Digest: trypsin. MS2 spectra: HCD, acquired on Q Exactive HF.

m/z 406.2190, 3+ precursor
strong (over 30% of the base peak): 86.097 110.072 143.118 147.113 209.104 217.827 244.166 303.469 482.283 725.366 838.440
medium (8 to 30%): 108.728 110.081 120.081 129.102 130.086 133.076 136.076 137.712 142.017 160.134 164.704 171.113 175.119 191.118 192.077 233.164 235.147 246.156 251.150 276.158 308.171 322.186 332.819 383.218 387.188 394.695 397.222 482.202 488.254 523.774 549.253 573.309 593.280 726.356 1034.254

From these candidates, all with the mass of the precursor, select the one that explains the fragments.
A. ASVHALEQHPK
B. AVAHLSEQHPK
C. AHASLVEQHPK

AVAHLSEQHPK, labeled B. Looking at matched b and y ions, we get 4 for A, 9 for B and 5 for C.

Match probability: 99%
Assigned peaks: 86.097 imm L/I, 110.072 imm H, 129.102 y1-H2O+, 130.086 y1-NH3+, 143.118 a2+, 147.113 y1+, 171.113 b2+, 191.118 y3++, 209.104 internal AH, 244.166 y2+, 251.150 internal HL, 308.171 internal VAH, 322.186 internal AHL, 482.202 internal SEQH, 488.254 y8++, 523.774 y9++, 573.309 y10++, 725.366 y6+, 838.440 y7+